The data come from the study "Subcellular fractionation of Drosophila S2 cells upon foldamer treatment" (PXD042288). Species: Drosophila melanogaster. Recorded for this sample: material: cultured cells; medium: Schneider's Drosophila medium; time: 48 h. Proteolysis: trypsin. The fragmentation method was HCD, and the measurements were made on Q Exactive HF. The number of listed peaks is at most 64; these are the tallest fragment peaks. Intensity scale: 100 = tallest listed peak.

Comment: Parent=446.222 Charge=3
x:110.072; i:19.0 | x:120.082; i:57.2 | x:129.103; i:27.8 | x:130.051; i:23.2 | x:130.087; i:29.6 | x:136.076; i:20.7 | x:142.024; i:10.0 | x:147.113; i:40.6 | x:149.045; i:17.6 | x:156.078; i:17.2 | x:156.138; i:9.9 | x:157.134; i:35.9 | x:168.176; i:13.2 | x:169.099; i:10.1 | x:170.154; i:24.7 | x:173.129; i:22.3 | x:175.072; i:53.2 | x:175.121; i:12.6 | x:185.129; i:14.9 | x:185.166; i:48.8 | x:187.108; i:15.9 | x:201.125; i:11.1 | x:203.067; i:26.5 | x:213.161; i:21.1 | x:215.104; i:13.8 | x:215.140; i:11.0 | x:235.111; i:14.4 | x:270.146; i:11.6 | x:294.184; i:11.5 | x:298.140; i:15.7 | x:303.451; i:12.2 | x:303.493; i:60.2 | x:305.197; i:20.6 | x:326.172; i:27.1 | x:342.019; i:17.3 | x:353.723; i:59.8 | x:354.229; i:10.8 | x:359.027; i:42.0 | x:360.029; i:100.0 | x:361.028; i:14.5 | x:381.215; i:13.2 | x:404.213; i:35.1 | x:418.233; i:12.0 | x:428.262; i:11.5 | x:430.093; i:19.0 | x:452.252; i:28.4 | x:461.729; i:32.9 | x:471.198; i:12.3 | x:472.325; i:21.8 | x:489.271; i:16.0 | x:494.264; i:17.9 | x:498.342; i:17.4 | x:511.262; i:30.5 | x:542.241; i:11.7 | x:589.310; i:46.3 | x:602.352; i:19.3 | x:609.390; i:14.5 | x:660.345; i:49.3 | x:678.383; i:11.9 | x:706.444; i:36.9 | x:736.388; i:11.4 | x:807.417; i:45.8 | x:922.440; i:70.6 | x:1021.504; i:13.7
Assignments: 147.11 is y1 +K; 294.18 is y2 +F; 381.22 is y3 +S; 452.25 is y4 +A; 589.31 is y5 +H; 660.35 is y6 +A; 807.42 is y7 +F; 404.21 is y7^2; 922.44 is y8 +D; 461.73 is y8^2; 1021.50 is y9 +V; 511.26 is y9^2; 203.07 is b2 +DS; 129.10 is y1-H2O; 130.09 is y1-NH3; 298.14 is b3-H2O; 175.07 is a2; 471.20 is int. DFAH; 110.07 is immonium H; 120.08 is immonium F
Call: DSIVDFAHASFK
Posterior probability: 0.99
Modified residues: none; Chemical formula: C61H89N15O19; Monoisotopic mass: 1335.6459 Da; Matched intensity: 41%; Bond coverage: 10 of 11; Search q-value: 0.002